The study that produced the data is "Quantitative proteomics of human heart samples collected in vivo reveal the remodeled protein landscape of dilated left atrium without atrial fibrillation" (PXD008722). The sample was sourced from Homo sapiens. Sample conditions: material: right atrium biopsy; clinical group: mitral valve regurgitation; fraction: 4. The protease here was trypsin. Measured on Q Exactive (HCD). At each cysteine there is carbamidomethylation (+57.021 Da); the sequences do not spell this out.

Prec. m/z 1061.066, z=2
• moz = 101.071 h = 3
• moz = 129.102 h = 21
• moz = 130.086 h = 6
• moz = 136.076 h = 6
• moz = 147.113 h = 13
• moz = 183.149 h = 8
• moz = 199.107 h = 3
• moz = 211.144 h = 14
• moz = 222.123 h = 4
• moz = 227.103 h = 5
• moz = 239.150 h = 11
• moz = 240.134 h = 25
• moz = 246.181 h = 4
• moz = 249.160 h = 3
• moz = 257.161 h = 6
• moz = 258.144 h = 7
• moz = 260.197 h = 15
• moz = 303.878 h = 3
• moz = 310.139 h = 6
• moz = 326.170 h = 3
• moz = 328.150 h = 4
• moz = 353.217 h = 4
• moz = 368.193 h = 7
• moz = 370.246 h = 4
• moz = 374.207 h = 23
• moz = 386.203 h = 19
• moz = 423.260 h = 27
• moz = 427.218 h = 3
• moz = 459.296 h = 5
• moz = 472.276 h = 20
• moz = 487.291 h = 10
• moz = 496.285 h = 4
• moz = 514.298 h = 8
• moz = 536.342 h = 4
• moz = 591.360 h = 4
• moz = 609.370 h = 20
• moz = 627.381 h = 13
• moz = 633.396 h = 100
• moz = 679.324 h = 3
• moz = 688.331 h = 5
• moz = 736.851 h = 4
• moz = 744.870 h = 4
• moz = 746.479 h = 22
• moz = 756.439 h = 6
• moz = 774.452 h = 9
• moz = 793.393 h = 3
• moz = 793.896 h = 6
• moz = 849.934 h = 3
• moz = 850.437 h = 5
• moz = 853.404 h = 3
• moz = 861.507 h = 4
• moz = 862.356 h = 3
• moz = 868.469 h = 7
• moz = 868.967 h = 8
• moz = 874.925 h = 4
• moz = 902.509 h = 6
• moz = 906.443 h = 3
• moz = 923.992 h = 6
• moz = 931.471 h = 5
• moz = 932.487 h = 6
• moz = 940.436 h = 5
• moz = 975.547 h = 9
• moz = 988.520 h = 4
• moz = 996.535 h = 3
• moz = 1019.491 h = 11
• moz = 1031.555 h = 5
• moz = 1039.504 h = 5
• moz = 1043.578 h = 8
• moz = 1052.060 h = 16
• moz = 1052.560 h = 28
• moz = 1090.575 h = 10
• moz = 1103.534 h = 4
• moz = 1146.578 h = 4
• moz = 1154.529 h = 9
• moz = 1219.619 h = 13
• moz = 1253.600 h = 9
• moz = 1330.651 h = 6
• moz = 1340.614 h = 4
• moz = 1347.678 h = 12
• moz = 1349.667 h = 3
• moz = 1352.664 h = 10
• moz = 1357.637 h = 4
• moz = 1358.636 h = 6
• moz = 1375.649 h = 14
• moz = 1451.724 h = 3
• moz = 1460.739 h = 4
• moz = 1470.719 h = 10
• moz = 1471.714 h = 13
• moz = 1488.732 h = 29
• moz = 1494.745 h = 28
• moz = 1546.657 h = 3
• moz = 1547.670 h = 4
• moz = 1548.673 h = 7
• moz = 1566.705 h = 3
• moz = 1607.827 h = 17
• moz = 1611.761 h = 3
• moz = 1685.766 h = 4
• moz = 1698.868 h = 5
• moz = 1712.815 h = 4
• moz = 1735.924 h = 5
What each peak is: 147.113 = y1, 260.197 = y2, 423.260 = y3, 536.342 = y4, 633.396 = y5, 746.479 = y6, 861.507 = y7, 975.547 = y8, 1090.575 = y9, 1219.619 = y10, 1347.678 = y11, 1494.745 = y12, 1607.827 = y13, 1735.924 = y14, 868.469 = y14^2, 932.487 = y15^2, 996.535 = y16^2, 258.144 = b2, 386.203 = b3, 514.298 = b4, 627.381 = b5, 774.452 = b6, 902.509 = b7, 1031.555 = b8, 1146.578 = b9, 1375.649 = b11, 688.331 = b11^2, 1488.732 = b12, 744.870 = b12^2, 793.393 = b13^2, 1698.868 = b14, 849.934 = b14^2, 931.471 = b15^2, 129.102 = y1-H2O, 130.086 = y1-NH3, 1330.651 = y11-NH3, 240.134 = b2-H2O, 368.193 = b3-H2O, 496.285 = b4-H2O, 609.370 = b5-H2O, 756.439 = b6-H2O, 1357.637 = b11-H2O, 679.324 = b11-H2O^2, 1470.719 = b12-H2O, 1471.714 = b12-NH3, 1460.739 = a12, 1052.060 = prec-H2O^2, 1052.560 = prec-NH3^2, 183.149 = int. IP-CO, 211.144 = int. IP, 257.161 = int. KQ, 326.170 = int. DIP, 370.246 = int. QKL, 374.207 = int. PLY, 487.291 = int. IPLY, 101.071 = immonium Q, 136.076 = immonium Y, 793.896 = b13^2+i, 850.437 = b14^2+i, 868.967 = y14^2+i, 1358.636 = b11-H2O+i
Rank 1: EKQKLFQEDNDIPLYLK
ID confidence: 99%
Could also be: none found
Mods: none | Elemental formula: C97H153N23O30 | Calculated mass: 2120.1154 Da | Bonds covered: 16 of 16 | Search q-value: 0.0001 | Protein match: Cytochrome c oxidase subunit 7A1, mitochondrial (COX7A1, P24310) | Species: Homo sapiens | Neutral mass: 2120.117 Da | Residues the ladder does not order: none